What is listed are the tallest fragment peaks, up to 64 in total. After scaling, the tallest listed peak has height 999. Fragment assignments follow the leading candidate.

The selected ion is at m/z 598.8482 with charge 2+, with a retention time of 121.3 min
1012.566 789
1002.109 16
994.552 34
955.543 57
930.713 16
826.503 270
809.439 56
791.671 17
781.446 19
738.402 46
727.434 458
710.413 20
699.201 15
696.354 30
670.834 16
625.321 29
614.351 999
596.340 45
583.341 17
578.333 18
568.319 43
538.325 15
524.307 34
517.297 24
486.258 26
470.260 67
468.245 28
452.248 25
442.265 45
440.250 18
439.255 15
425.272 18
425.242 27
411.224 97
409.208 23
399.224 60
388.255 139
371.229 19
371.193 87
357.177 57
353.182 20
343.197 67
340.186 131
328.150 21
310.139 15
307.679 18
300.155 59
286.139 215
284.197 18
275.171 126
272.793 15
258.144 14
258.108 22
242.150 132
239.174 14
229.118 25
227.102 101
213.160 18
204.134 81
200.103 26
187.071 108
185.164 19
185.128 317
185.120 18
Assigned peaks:
y2 +GK: 204.134
y3 +A: 275.171
y4 +L: 388.255
y5 +E: 517.297
y6 +P: 614.351
y6^2+: 307.679
y7 +L: 727.434
y8 +V: 826.503
y9 +E: 955.543
y10 +G: 1012.566
b2 +AI: 185.128
b3 +G: 242.150
b4 +E: 371.193
b5 +V: 470.260
b6 +L: 583.341
b8 +PE: 809.439
y3-NH3: 258.144
y4-NH3: 371.229
y6-H2O: 596.340
y7-NH3: 710.413
y10-H2O: 994.552
b4-H2O: 353.182
b5-H2O: 452.248
a4: 343.197
a5: 442.265
a8: 781.446
int VL-CO: 185.164
int GE: 187.071
int VL: 213.160
int PE: 227.102
int EV: 229.118
int GEV: 286.139
int IGE: 300.155
int LPE: 340.186
int IGEV: 399.224
int PELA: 411.224
int EVLP: 439.255
int PELAG: 468.245
Likeliest peptide: AIGEVLPELAGK
Probability correct: 0.99
Modifications: none; Calculated mass: 1195.6812 Da; Precursor error: +0.5 ppm; Bonds covered: 9 of 11; Protein: Glyceraldehyde-3-phosphate dehydrogenase (gapA, Q8KCE2); Protein positions: 216-227; Observed mass: 1195.682 Da; Residues whose order the peaks leave open: A1-I2, G11-K12

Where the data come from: The biological source of the sample is Chlorobaculum tepidum TLS. Proteolytic enzyme: trypsin. Fragmented by HCD.